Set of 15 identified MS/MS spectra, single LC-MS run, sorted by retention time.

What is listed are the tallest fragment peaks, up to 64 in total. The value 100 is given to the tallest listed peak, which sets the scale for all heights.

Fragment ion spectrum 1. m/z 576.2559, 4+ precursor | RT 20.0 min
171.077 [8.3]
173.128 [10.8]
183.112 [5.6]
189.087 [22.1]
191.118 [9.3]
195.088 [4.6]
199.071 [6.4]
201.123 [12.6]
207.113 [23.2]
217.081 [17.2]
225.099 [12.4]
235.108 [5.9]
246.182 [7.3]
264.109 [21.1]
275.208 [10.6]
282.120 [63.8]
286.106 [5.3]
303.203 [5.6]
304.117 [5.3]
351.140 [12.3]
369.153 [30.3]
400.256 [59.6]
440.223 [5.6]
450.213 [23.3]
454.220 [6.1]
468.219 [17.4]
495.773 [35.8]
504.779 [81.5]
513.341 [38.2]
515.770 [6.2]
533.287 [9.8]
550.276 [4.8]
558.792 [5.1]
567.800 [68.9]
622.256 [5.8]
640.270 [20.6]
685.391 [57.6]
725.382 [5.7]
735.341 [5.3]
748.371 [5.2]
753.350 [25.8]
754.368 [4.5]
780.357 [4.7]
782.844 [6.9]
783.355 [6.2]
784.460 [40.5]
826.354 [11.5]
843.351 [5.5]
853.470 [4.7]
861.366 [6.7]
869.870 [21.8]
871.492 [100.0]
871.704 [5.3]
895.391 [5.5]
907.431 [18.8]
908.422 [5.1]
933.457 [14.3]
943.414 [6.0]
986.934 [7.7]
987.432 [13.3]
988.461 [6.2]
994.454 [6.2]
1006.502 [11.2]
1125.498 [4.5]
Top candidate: ISESFSSSTNHMVDETC[Carbamidomethyl]DKK - good, 90%
Labelled peaks:
* 173.128 = a2
* 183.112 = b2-H2O
* 201.123 = b2
* 275.208 = y2
* 550.276 = y4
* 780.357 = y6
* 782.844 = y13^2
* 826.354 = b15^2
* 861.366 = y15-NH3^2
* 869.870 = y15^2
* 895.391 = y7
* 908.422 = b9-H2O
* 943.414 = y16^2
* 986.934 = y17^2
* 987.432 = y17^2+i
* 994.454 = y8
* 1125.498 = y9
Further peaks fit a co-eluting peptide: SGHSVGDLPGVK, charge 2, m/z 576.81; its peaks: y2 246.182, b3 282.120, y3 303.203, b4 369.153, y4 400.256, b5 468.219, y5 513.341, b7 640.270, y7 685.391, y8 784.460, y9 871.492, b10 907.431, b11 1006.502

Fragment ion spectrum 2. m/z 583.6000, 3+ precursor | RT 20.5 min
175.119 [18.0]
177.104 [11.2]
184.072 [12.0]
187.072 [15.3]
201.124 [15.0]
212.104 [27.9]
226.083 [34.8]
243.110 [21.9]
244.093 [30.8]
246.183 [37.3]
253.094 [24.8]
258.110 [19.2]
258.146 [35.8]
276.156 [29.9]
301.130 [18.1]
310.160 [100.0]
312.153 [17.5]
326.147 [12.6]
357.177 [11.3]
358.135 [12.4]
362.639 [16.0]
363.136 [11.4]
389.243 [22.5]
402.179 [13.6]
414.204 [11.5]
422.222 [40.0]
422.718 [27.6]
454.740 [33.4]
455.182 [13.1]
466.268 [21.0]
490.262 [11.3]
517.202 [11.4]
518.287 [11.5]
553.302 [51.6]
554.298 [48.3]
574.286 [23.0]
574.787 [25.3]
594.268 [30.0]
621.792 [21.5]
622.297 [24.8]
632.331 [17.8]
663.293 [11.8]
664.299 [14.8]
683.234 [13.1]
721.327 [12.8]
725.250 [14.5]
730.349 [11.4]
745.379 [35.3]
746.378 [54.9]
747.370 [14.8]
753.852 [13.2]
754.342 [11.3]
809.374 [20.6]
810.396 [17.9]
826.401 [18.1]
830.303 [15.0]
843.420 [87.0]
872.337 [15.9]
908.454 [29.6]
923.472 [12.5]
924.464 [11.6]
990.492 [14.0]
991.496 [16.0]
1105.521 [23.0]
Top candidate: NQTYHDFPNNEIEK - firm, 99%
Labelled peaks:
* 226.083 = b2-NH3
* 243.110 = b2
* 258.146 = y2-H2O
* 276.156 = y2
* 326.147 = b3-H2O
* 357.177 = NEI internal
* 358.135 = NNE internal
* 389.243 = y3
* 402.179 = TYH internal
* 422.222 = y7^2
* 518.287 = y4
* 621.792 = y10^2
* 622.297 = y10^2+i
* 632.331 = y5
* 746.378 = y6
* 753.852 = y12^2
* 809.374 = y13-NH3^2
* 826.401 = y7-NH3
* 843.420 = y7
* 990.492 = y8
* 991.496 = y8+i
* 1105.521 = y9

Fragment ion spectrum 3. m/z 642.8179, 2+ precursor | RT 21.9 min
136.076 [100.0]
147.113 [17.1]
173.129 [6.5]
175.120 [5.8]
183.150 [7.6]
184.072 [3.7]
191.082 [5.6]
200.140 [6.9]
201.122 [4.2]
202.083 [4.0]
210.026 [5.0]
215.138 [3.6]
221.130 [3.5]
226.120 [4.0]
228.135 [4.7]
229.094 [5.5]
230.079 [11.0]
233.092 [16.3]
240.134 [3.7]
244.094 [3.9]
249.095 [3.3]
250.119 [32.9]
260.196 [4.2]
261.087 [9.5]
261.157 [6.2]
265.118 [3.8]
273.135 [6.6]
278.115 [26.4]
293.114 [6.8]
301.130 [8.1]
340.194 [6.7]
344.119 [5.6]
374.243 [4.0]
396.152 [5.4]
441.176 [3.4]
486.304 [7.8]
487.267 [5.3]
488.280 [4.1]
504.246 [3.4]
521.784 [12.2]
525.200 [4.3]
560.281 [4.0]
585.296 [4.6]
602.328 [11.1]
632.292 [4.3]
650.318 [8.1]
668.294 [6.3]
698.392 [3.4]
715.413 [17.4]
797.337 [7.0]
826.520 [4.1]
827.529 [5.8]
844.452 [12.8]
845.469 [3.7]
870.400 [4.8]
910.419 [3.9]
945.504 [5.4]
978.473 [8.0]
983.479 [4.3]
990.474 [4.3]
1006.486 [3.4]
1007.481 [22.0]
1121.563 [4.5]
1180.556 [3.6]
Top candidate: YNYEINNNIK - firm, 99%
Labelled peaks:
* 136.076 = Y immonium
* 147.113 = y1
* 200.140 = IN-CO internal
* 228.135 = IN internal
* 229.094 = NN internal
* 250.119 = a2
* 260.196 = y2
* 261.087 = b2-NH3
* 265.118 = YE-CO internal
* 278.115 = b2
* 293.114 = YE internal
* 374.243 = y3
* 441.176 = b3
* 488.280 = y4
* 585.296 = y5-NH3
* 602.328 = y5
* 698.392 = y6-NH3
* 715.413 = y6
* 797.337 = b6
* 844.452 = y7
* 1121.563 = y9

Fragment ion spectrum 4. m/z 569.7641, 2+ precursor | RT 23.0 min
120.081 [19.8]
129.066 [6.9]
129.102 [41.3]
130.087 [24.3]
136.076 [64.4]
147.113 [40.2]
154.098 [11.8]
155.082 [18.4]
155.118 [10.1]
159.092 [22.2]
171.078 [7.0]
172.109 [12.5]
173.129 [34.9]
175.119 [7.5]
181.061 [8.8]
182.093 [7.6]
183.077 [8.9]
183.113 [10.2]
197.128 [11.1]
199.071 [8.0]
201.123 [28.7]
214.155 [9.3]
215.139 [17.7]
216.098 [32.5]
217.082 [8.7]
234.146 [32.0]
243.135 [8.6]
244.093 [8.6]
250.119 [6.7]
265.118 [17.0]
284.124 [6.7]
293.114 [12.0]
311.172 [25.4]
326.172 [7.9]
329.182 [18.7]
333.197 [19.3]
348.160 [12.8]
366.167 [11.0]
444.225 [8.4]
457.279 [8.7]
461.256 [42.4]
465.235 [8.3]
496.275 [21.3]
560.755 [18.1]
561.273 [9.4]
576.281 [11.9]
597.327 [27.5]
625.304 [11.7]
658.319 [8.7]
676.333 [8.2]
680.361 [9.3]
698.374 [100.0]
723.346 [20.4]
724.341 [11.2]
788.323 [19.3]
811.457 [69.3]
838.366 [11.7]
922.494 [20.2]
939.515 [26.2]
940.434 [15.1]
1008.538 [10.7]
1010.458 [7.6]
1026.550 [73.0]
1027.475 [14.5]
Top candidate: QATDFNEWK - firm, 99%
Labelled peaks:
* 120.081 = F immonium
* 129.102 = y1-H2O
* 130.087 = y1-NH3
* 147.113 = y1
* 159.092 = W immonium
* 172.109 = a2
* 182.093 = b2-H2O
* 183.077 = b2-NH3
* 284.124 = b3-NH3
* 333.197 = y2
* 444.225 = y3-H2O
* 560.755 = p-H2O^2
* 576.281 = y4
* 723.346 = y5
* 788.323 = b7-H2O
* 838.366 = y6
* 1010.458 = y8
Further peaks fit a co-eluting peptide: ISQITTYVSK, charge 2, m/z 570.32; its peaks: b2 201.123, y2 234.146, b3 329.182, y4 496.275, y5 597.327, y6 698.374, y7 811.457, y8 939.515, y9 1026.550

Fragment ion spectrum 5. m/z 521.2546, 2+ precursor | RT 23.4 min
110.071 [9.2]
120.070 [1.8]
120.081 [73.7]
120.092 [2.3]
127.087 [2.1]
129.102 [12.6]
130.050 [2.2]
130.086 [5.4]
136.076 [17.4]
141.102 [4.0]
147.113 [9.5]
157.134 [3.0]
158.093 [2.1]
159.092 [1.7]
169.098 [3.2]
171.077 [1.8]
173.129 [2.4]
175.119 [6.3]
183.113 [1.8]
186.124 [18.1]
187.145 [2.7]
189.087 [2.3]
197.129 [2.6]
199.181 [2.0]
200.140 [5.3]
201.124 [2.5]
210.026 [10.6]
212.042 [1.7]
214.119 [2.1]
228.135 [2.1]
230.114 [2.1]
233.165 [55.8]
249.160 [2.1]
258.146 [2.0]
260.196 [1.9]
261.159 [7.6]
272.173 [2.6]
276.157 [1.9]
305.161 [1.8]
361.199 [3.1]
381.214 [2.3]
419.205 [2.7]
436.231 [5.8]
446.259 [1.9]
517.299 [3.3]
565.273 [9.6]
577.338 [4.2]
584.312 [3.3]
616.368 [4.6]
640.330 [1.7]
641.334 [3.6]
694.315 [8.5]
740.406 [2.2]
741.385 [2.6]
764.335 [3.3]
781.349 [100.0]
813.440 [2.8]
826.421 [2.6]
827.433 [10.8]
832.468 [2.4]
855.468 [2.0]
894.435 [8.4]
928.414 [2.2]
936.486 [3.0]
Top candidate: FISEENFR - firm, 99%
Labelled peaks:
* 120.081 = F immonium
* 158.093 = y1-NH3
* 173.129 = IS-CO internal
* 175.119 = y1
* 183.113 = IS-H2O internal
* 201.124 = IS internal
* 233.165 = a2
* 261.159 = b2
* 305.161 = y2-NH3
* 419.205 = y3-NH3
* 436.231 = y3
* 565.273 = y4
* 694.315 = y5
* 781.349 = y6
* 894.435 = y7

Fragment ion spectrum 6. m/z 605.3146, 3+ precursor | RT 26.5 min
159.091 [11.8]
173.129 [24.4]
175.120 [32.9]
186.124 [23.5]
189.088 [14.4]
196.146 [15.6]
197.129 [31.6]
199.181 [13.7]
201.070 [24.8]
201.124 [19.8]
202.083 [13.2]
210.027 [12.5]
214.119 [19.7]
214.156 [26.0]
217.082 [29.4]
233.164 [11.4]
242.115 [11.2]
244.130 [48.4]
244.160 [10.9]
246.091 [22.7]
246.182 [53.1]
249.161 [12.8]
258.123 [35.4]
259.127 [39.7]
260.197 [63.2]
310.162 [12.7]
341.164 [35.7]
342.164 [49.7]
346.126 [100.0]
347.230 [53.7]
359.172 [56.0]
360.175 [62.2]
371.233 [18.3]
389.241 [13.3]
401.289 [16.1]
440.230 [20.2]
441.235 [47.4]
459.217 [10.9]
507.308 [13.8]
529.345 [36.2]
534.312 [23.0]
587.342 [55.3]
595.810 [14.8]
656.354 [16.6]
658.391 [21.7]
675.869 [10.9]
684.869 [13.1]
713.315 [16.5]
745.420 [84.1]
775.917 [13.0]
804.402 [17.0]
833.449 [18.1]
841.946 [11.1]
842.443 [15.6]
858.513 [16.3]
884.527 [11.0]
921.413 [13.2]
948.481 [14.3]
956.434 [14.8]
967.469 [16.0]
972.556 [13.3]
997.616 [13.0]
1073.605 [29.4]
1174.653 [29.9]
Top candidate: MNSIGHTTNISEQLIR - firm, 99%
Labelled peaks:
* 175.120 = y1
* 246.091 = b2
* 401.289 = y3
* 529.345 = y4
* 656.354 = y11^2
* 658.391 = y5
* 675.869 = y12-H2O^2
* 684.869 = y12^2
* 745.420 = y6
* 775.917 = y14-H2O^2
* 841.946 = y15^2
* 842.443 = y15^2+i
* 858.513 = y7
* 956.434 = b9
* 972.556 = y8
* 1073.605 = y9
* 1174.653 = y10

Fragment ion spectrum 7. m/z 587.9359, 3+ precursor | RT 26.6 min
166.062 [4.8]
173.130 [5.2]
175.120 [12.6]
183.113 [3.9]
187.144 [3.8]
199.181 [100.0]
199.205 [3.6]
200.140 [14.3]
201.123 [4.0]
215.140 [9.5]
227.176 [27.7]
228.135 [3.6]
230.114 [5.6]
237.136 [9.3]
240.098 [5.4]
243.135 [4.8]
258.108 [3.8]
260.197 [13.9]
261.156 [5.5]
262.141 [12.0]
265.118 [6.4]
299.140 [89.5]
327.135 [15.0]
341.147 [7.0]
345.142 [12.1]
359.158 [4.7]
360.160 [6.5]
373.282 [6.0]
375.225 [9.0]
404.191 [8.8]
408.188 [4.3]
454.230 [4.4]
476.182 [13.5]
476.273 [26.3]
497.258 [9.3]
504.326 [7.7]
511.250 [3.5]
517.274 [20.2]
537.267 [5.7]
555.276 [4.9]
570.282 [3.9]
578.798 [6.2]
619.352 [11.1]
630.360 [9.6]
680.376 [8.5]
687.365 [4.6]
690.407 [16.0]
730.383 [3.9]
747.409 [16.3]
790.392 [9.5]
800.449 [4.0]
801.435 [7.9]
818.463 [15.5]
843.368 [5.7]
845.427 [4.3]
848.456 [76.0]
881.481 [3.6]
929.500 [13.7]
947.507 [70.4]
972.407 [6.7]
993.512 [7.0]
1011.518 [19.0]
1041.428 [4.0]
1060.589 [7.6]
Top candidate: VNVHDDYEC[Carbamidomethyl]LLNDR - good, 90%
Labelled peaks:
* 175.120 = y1
* 404.191 = y3
* 517.274 = y4
* 630.360 = y5
* 790.392 = y6
* 843.368 = b7
* 972.407 = b8
Further peaks fit a co-eluting peptide: LIEQTITLDK, charge 2, m/z 587.34; its peaks: b2 227.176, y2 262.141, y3 375.225, y4 476.273, y6 690.407, y7 818.463, y8 947.507, y9 1060.589

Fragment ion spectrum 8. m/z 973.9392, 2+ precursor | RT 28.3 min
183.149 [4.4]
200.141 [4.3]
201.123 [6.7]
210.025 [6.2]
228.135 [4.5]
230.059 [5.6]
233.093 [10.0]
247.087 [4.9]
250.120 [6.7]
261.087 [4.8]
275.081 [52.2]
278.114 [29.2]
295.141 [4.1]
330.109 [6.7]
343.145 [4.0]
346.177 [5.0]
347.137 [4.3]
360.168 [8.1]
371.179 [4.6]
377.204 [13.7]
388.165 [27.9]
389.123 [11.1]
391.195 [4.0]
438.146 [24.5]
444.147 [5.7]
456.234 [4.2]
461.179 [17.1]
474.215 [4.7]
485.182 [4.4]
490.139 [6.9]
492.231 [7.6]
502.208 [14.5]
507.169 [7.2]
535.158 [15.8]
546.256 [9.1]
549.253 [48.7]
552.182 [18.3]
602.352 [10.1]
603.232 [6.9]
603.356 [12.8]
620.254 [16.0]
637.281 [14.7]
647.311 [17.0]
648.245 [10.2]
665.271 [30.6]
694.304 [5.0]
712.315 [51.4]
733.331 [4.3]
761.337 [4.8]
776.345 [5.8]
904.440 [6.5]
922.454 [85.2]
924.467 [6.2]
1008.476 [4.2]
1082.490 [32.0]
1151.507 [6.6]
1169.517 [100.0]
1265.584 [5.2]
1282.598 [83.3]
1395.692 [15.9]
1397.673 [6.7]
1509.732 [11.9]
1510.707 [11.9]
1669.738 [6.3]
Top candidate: YNC[Carbamidomethyl]NIISC[Carbamidomethyl]PIYGDTEK - firm, 99%
Labelled peaks:
* 200.141 = NI-CO internal
* 201.123 = IS internal
* 228.135 = NI internal
* 247.087 = NC[Carbamidomethyl]-CO internal
* 250.120 = a2
* 261.087 = b2-NH3
* 275.081 = NC[Carbamidomethyl] internal
* 278.114 = b2
* 377.204 = y3
* 388.165 = C[Carbamidomethyl]NI internal
* 389.123 = NC[Carbamidomethyl]N internal
* 438.146 = b3
* 474.215 = y4-H2O
* 492.231 = y4
* 502.208 = NC[Carbamidomethyl]NI internal
* 535.158 = b4-NH3
* 546.256 = PIYGD internal
* 549.253 = y5
* 552.182 = b4
* 637.281 = a5
* 648.245 = b5-NH3
* 665.271 = b5
* 694.304 = y6-H2O
* 712.315 = y6
* 761.337 = b6-NH3
* 904.440 = y8-H2O
* 922.454 = y8
* 1082.490 = y9
* 1151.507 = y10-H2O
* 1169.517 = y10
* 1265.584 = y11-NH3
* 1282.598 = y11
* 1395.692 = y12
* 1509.732 = y13
* 1669.738 = y14

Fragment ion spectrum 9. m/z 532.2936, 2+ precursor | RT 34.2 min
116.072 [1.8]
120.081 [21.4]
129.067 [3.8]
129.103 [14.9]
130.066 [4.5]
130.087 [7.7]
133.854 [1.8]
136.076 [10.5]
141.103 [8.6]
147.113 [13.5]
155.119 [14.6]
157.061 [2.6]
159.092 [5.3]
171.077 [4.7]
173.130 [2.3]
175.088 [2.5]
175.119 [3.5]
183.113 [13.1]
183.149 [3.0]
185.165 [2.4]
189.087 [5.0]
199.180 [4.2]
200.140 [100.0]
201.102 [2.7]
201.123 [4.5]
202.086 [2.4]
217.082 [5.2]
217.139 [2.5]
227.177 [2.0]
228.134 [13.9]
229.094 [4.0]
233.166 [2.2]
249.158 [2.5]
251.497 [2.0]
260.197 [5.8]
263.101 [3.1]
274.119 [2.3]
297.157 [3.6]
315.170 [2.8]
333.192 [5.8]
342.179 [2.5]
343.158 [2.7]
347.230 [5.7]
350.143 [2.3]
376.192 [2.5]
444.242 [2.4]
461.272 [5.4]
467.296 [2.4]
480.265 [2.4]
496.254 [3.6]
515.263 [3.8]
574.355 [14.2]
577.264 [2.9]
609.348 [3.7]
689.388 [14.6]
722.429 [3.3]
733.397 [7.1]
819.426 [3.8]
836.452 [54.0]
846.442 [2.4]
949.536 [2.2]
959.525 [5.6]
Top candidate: NIFDLNSLK - firm, 99%
Labelled peaks:
* 120.081 = F immonium
* 129.103 = y1-H2O
* 130.087 = y1-NH3
* 147.113 = y1
* 173.130 = SL-CO internal
* 183.113 = SL-H2O internal
* 200.140 = a2
* 201.123 = SL internal
* 228.134 = b2
* 260.197 = y2
* 263.101 = FD internal
* 347.230 = y3
* 444.242 = y4-NH3
* 461.272 = y4
* 574.355 = y5
* 689.388 = y6
* 819.426 = y7-NH3
* 836.452 = y7
* 949.536 = y8

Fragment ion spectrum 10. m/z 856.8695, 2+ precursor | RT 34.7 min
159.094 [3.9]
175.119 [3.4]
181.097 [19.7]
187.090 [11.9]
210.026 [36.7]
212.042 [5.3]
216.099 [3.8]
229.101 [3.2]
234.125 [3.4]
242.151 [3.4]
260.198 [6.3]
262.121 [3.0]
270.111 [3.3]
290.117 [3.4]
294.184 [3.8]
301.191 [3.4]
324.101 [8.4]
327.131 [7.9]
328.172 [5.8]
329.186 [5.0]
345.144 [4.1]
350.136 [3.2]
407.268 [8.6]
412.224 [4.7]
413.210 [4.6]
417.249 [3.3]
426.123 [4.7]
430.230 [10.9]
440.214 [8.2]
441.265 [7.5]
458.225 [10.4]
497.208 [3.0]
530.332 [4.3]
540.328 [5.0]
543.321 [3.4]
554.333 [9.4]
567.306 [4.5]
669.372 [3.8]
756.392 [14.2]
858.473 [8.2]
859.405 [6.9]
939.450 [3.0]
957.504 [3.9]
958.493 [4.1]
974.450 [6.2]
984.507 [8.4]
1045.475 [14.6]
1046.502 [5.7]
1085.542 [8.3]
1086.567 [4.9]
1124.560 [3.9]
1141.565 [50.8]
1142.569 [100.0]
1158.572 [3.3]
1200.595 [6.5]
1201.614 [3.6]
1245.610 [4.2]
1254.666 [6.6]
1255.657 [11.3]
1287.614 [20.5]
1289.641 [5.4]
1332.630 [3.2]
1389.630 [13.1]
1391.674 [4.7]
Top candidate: YC[Carbamidomethyl]GSSLADYEC[Carbamidomethyl]LFK - good, 90%
Labelled peaks:
* 294.184 = y2
* 324.101 = b2
* 407.268 = y3
* 567.306 = y4
* 859.405 = y6
* 974.450 = y7
* 1045.475 = y8
* 1158.572 = y9
* 1245.610 = y10
* 1332.630 = y11
* 1389.630 = y12

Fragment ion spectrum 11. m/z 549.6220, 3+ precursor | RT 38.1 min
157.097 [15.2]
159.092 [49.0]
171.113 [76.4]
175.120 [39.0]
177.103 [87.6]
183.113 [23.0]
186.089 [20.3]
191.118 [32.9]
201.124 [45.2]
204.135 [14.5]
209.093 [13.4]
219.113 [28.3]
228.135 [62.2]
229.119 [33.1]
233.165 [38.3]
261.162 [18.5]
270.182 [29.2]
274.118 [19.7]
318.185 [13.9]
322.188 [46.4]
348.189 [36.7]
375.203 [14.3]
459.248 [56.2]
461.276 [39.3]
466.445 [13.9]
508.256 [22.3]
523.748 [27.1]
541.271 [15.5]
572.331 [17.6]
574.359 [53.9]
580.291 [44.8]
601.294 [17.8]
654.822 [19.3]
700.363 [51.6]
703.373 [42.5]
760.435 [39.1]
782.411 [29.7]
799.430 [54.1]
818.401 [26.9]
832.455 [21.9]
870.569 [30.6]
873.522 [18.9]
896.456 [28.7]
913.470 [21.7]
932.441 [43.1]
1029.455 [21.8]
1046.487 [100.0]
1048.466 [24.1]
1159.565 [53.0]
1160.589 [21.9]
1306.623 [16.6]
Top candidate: IGVAFLNNDMLHFR - firm, 99%
Labelled peaks:
* 171.113 = b2
* 175.120 = y1
* 228.135 = GVA internal
* 270.182 = b3
* 318.185 = VAF internal
* 322.188 = y2
* 375.203 = FLN internal
* 459.248 = y3
* 523.748 = y8^2
* 572.331 = y4
* 580.291 = y9^2
* 654.822 = b12-NH3^2
* 703.373 = y5
* 818.401 = y6
* 932.441 = y7
* 1029.455 = y8-NH3
* 1046.487 = y8
* 1159.565 = y9

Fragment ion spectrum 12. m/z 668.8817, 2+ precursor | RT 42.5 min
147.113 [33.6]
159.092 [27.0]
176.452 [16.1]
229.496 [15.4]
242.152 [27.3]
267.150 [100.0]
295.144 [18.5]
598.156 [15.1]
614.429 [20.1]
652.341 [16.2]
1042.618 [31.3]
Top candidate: FFEDAIIQIIK - good, 90%
Labelled peaks:
* 147.113 = y1
* 242.152 = IQ internal
* 267.150 = a2
* 295.144 = b2
* 614.429 = y5
* 1042.618 = y9

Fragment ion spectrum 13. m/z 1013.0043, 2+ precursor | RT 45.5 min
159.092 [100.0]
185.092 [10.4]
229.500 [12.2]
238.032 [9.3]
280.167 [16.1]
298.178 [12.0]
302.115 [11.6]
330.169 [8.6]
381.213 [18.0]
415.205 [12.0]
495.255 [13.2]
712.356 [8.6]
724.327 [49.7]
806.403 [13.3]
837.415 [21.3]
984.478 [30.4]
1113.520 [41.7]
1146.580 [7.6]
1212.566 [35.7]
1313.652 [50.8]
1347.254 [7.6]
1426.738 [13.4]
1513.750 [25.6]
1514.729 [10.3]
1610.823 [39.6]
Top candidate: LDWPSLTVEFLGGDNSFK - firm, 99%
Labelled peaks:
* 159.092 = W immonium
* 185.092 = PS internal
* 280.167 = PSL-H2O internal
* 298.178 = PSL internal
* 302.115 = DW internal
* 330.169 = TVE internal
* 381.213 = y3
* 415.205 = b3
* 495.255 = y4
* 712.356 = b6
* 724.327 = y7
* 837.415 = y8
* 984.478 = y9
* 1113.520 = y10
* 1212.566 = y11
* 1313.652 = y12
* 1426.738 = y13
* 1513.750 = y14
* 1610.823 = y15

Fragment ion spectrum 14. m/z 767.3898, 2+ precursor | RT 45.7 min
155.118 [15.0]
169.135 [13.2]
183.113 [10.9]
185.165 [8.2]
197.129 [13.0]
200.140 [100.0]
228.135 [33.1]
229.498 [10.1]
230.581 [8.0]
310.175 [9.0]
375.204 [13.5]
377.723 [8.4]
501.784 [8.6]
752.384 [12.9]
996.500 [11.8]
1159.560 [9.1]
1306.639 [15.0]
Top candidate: NIFYMLAEEIYK - good, 90%
Labelled peaks:
* 200.140 = a2
* 228.135 = b2
* 310.175 = y2
* 375.204 = b3
* 752.384 = y6
* 996.500 = y8
* 1159.560 = y9
* 1306.639 = y10

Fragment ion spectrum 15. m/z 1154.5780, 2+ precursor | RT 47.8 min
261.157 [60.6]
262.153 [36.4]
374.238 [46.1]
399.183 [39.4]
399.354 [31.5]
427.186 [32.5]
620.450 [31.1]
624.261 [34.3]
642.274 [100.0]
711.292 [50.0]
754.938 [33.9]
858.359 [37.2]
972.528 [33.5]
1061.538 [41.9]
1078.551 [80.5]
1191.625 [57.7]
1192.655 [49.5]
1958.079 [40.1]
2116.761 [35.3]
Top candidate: [Gln->pyro-Glu]-QSDINTSFQLIQNSFDILNK - good, 90%
Labelled peaks:
* 261.157 = y2
* 374.238 = y3
* 427.186 = b4
* 624.261 = b6-H2O
* 642.274 = b6
* 711.292 = b7-H2O
* 858.359 = b8-H2O
* 1061.538 = y9-NH3
* 1078.551 = y9
* 1191.625 = y10

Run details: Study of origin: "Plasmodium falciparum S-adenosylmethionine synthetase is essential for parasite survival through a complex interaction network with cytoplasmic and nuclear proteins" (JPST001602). Sample details: organism: Plasmodium falciparum; strain: NF54; extract: streptavidin pull-down of biotinylated proteins; method: nanoLC-MS/MS Orbitrap Exploris 480 DDA positive mode. Digestion protease: trypsin. Fragmentation = HCD.